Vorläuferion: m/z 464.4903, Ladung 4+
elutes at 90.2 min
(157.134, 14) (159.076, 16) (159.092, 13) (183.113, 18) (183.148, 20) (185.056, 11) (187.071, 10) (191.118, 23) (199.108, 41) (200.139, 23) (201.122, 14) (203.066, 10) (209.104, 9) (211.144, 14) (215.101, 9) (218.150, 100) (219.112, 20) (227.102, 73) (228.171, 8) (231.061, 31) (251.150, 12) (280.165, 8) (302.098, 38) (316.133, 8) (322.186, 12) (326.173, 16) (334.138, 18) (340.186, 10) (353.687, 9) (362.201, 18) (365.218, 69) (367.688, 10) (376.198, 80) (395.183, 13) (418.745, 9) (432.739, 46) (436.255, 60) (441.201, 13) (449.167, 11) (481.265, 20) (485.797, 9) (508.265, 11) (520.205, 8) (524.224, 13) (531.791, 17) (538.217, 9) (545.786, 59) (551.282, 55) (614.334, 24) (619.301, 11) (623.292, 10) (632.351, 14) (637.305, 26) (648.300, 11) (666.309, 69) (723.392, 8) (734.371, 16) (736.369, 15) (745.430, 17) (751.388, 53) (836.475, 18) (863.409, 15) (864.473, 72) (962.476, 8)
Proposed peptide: KVEWAHLPEVDDAFAK
Match confidence: 99%
Mods: none
Chemical formula: C86H127N21O25
Monoisotopic mass: 1853.9312 Da
Mass error: +0.5 ppm
Explained intensity: 82%
Protein match: Trigger factor (tig, Q1LM61)
Protein's organism: Cupriavidus metallidurans
Observed mass: 1853.932 Da
Residues the ladder does not order: K1-V2, E3-A5, A15-K16
Marked peaks: 159.076 (int DA-CO); 159.092 (immonium W); 183.113 (y3^2); 187.071 (int DA); 191.118 (int AF-CO); 199.108 (int PE-CO); 200.139 (y2-H2O); 201.122 (y2-NH3); 203.066 (int DD-CO); 209.104 (int AH); 211.144 (b2-NH3); 215.101 (int VD); 218.150 (y2); 219.112 (int AF); 227.102 (int PE); 228.171 (b2); 231.061 (int DD); 251.150 (int HL); 302.098 (int DDA); 322.186 (int AHL); 326.173 (int PEV); 334.138 (int DAF); 340.186 (b3-NH3); 365.218 (y3); 367.688 (b6-NH3^2); 376.198 (b6^2); 395.183 (int WAH); 432.739 (b7^2); 436.255 (y4); 441.201 (int PEVD); 449.167 (int DDAF); 481.265 (b8^2); 508.265 (int WAHL); 524.224 (int EWAH); 545.786 (b9^2); 551.282 (y5); 614.334 (b5); 648.300 (y6-H2O); 666.309 (y6); 723.392 (a6); 751.388 (b6); 836.475 (a7); 864.473 (b7)

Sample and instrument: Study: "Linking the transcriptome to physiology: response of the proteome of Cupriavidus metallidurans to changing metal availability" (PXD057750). Sampled organism(s): Cupriavidus metallidurans CH34. Sample details: medium: Tris-buffered mineral salt medium with sodium gluconate. Protease: trypsin. The spectra come from Orbitrap Exploris 480, and fragmentation was by HCD.